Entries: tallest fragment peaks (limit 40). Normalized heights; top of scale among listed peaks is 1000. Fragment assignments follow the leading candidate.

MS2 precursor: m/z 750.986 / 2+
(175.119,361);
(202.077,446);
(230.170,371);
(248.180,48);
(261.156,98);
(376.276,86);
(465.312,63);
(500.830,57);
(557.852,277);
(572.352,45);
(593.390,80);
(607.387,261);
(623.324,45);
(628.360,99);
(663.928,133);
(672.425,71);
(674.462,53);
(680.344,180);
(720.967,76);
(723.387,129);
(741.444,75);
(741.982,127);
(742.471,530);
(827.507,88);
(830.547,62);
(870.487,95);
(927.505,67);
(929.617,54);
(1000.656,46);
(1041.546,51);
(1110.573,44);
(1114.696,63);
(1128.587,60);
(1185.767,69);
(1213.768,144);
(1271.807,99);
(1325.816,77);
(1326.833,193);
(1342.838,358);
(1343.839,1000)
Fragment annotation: {"y1": 175.119, "cleaved tag": 230.170, "b5^2": 465.312, "b6^2": 500.830, "b8^2": 557.852, "y6": 572.352, "b9^2": 607.387, "b10^2": 663.928, "b2": 674.462, "precursor-H2O^2": 741.982, "precursor-NH3^2": 742.471, "y9": 827.507, "b4": 830.547, "b5": 929.617, "b6": 1000.656, "b8": 1114.696, "a9": 1185.767, "b9": 1213.768}
Putative peptide: [TMT6plex]-SK[TMT6plex]GVVAGGVLR [high, 99%]
Modified residues: a TMT 6/10/11-plex tag on the N-terminus and a TMT 6/10/11-plex tag on K2
Chemical formula: C61[13C]8H123N17[15N]2O17
Calculated monoisotopic mass: 1499.9553 Da
Explained intensity: 45%
Cleavages seen: 7 of 10
Measured neutral mass: 1499.957 Da

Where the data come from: Species of origin: Chryseobacterium sp. P567. Conditions of this sample: strain: WX1; material: cells; time: 24 h; medium: doxycycline degradation medium. The peptides come from proteins digested with trypsin. The instrument was Orbitrap Exploris 480, and the fragmentation method was HCD.